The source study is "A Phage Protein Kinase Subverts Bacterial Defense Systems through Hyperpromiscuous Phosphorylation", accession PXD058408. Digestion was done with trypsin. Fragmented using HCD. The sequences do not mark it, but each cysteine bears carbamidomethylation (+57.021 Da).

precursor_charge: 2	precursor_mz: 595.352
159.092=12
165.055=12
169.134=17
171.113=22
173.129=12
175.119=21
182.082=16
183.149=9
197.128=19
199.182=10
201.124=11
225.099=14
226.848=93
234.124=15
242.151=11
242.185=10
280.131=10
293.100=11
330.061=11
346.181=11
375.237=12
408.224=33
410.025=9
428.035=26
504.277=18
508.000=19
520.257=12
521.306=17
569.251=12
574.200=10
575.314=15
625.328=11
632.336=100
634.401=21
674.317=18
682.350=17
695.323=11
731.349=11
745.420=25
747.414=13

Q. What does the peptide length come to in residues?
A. A total of 11 residues.

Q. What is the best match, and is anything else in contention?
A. GIANSILIKFN [0.99]

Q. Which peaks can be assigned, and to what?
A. 408.224 = y3, 171.113 = b2, 634.401 = y5, 504.277 = y4-NH3, 521.306 = y4, 242.151 = b3, 280.131 = y2